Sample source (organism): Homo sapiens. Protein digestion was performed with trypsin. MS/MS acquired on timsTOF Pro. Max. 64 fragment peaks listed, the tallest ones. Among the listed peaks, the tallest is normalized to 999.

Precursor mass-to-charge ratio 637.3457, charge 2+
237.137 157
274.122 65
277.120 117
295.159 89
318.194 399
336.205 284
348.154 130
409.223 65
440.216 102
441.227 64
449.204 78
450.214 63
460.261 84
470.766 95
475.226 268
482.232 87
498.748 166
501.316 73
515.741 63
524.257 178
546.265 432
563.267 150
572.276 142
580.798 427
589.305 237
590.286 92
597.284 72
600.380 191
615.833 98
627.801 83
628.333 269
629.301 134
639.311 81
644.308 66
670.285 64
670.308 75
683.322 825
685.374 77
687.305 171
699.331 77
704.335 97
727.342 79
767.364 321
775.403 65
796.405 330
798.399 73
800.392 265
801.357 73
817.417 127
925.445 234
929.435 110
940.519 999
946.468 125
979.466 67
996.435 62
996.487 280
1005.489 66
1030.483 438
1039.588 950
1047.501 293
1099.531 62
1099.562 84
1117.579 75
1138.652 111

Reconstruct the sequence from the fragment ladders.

Precursor (2+) at m/z 637.3457: neutral mass 1272.677 Da.

y ladder, starting at 19.018 for water plus a proton, read from the C-terminus:
y? 460.261: +441.243 = a gap that this step does not resolve
y? 589.305: +129.044 = E
y? 704.335: +115.030 = D
y? 817.417: +113.082 = L/I
y? 946.468: +129.051 = E
y? 1047.501: +101.033 = T
How far from the last y ion to MH+? 226.18 = perhaps L/I + L/I

b series (read from the N-terminus; start 1.007, a proton):
b? 685.374: +684.367 = a gap that this step does not resolve
b? 1099.562: +414.188 = a gap that this step does not resolve
From the last b ion to the whole peptide (MH+, less water): 156.11 = R

From b 1099.562, y 460.261 and the neutral mass: 285.13 = a gap (could be E + R, or V + W, in either order)

What the steps support is {226.18}TELDE{285.13}R; they leave the rest open. L is written for L/I.

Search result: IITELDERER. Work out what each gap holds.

II accounts for the 226.18 gap (calc. 226.168).
RE accounts for the 285.13 gap (calc. 285.144).
Peptide mass: 1272.667 Da (calculated).

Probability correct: 99%
Fragment assignments: 460.261 is y3, 515.741 is y8-NH3++, 524.257 is y8++, 572.276 is y4-NH3, 580.798 is y9++, 589.305 is y4, 628.333 is prec-H2O++, 685.374 is b6, 687.305 is y5-NH3, 704.335 is y5, 796.405 is b7-H2O, 800.392 is y6-NH3, 817.417 is y6, 929.435 is y7-NH3, 946.468 is y7, 1030.483 is y8-NH3, 1047.501 is y8, 1099.562 is b9